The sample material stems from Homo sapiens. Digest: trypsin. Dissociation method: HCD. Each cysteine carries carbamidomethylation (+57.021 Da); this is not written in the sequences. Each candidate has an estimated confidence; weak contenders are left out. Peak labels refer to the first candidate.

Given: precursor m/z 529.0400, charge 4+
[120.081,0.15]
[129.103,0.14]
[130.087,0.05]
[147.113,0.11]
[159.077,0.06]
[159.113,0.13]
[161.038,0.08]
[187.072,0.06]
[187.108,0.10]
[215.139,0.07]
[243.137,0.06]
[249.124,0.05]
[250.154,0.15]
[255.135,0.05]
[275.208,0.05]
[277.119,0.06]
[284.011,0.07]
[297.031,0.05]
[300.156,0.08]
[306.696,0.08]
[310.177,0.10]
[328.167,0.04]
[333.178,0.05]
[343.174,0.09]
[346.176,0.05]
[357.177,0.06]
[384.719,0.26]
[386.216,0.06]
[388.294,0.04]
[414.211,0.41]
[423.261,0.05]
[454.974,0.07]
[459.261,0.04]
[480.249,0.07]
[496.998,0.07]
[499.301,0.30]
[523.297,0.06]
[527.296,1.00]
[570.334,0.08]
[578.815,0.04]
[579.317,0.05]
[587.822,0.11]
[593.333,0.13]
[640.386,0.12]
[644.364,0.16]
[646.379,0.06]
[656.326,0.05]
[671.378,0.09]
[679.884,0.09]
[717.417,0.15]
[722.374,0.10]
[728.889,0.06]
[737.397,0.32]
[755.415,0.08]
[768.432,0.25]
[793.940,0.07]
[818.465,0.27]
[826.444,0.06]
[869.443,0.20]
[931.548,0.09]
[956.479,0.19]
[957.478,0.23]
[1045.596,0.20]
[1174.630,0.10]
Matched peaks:
y1-H2O: 129.10
y1-NH3: 130.09
y1: 147.11
int(DA-CO): 159.08
int(DA): 187.07
int(LT): 215.14
y2: 275.21
int(DAI): 300.16
b3: 343.17
int(LEN): 357.18
a4: 386.22
y3: 388.29
b4: 414.21
a5: 499.30
y9++: 523.30
b5: 527.30
y10-H2O++: 578.82
y10-H2O++ M+1: 579.32
y10++: 587.82
b6: 640.39
y11++: 644.36
y5: 646.38
y12++: 679.88
y6: 717.42
y13-NH3++: 728.89
y13++: 737.40
y14++: 793.94
y7: 818.47
b8: 826.44
y8: 931.55
y9: 1045.60
y10: 1174.63
Call: ARDAILDALENLTAEELKK
Posterior probability: 90%
PTMs: none
Formula: C91H157N25O32
Theoretical neutral mass: 2112.1426 Da
Precursor error: -5.6 ppm
Matched intensity: 59%
Bonds covered: 15 of 18
From protein: Apoptosis-associated speck-like protein containing a CARD (PYCARD, Q9ULZ3)
Protein positions: 4-22
Observed mass: 2112.131 Da
Residues whose order the peaks leave open: A1-D3